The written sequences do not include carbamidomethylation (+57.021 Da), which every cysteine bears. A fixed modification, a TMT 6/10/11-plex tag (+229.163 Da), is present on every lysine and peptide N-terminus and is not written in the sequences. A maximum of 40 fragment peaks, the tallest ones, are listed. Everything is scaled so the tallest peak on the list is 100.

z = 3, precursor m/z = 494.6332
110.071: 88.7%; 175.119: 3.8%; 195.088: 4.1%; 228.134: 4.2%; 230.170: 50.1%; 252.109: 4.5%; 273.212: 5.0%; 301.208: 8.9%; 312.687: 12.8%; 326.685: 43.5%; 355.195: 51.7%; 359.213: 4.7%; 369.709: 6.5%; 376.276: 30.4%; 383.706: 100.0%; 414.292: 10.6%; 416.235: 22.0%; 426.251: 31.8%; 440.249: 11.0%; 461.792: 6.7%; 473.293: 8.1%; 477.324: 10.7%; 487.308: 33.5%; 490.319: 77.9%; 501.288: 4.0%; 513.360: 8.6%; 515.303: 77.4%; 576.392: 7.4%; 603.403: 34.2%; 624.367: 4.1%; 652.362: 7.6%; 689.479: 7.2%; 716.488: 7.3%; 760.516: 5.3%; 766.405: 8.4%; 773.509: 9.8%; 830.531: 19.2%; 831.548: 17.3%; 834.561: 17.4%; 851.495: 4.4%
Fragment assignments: {"y1": 376.276, "y2": 490.319, "y3": 603.403, "y4": 716.488, "y5": 773.509, "y6": 830.531, "b1": 359.213, "b2": 416.235, "b3": 515.303, "b4": 652.362, "b4 2+": 326.685, "b5 2+": 355.195, "b6": 766.405, "b6 2+": 383.706, "b7 2+": 440.249, "y2-NH3": 473.293, "a3": 487.308, "a4": 624.367, "int HG": 195.088, "int IN": 228.134, "int HGG": 252.109, "immonium H": 110.071, "tag ion": 230.170}
Possible identities:
1) EGVHGGLINK - very high, 99%
Share of listed intensity explained: 81% | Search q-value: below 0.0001 | From protein: Profilin-1 (Pfn1, P62963) | Precursor neutral mass: 1480.878 Da | Residues the ladder does not order: none

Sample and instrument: Taxonomy: Rattus norvegicus. The study asks how glucose stimulation changes protein phosphorylation and kinase activity over time in insulin-secreting rat beta-cells. INS-1E cells were exposed to high glucose (16.7 mM) or kept at low glucose (2.5 mM) for 5, 30 and 60 min. Samples were TMT10plex-multiplexed, so each run holds several conditions, and both phospho-enriched and non-enriched fractions were analysed. Sample conditions: strain: INS-1E; material: cell lysate; medium: Krebs-Ringer bicarbonate HEPES buffer; multiplexed conditions: high glucose 16.7 mM and low glucose 2.5 mM at 5, 30 and 60 min. Proteins were cut into peptides with trypsin. Acquisition instrument: LTQ Orbitrap Elite.